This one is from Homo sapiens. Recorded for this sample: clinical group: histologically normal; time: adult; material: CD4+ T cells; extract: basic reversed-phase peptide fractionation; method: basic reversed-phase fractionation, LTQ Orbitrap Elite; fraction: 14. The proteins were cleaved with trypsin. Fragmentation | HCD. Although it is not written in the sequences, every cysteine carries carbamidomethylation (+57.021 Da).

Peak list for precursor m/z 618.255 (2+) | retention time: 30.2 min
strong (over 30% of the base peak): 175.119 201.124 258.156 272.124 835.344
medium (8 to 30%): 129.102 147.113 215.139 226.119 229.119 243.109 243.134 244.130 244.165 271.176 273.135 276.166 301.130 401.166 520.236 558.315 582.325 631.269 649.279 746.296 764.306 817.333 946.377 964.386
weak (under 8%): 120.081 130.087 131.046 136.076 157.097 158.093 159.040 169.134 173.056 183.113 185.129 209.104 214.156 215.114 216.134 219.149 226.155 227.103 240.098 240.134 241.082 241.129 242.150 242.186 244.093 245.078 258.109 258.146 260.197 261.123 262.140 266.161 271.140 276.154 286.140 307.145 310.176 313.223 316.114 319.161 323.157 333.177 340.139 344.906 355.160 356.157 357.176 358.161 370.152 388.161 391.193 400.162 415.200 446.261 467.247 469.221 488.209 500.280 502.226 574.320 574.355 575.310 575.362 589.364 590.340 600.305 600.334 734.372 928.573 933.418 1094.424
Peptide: (+43.01)-DLEADEEDTR
Probability correct: 0.99
Next best: none found
Formula: C47H74N14O25; Calculated monoisotopic mass: 1234.4950 Da; Share of listed intensity explained: 50%; Source protein: Eukaryotic translation initiation factor 2 subunit 2 (EIF2S2, P20042); Residues: 53-62; Taxon: Homo sapiens; Residues whose order the peaks leave open: none
Labelled peaks: a1 at 131.046, y1-NH3 at 158.093, b1 at 159.040, y1 at 175.119, internal-LE-CO at 215.139, internal-LE at 243.134, a2 at 244.130, internal-DE at 245.078, y2-H2O at 258.156, b2 at 272.124, y2 at 276.166, internal-EAD at 316.114, y3 at 391.193, b3 at 401.166, y4-H2O at 502.226, y4 at 520.236, y5-H2O at 631.269, y5 at 649.279, y6-H2O at 746.296, y6 at 764.306, y7-H2O at 817.333, y7 at 835.344, y8-H2O at 946.377, y8 at 964.386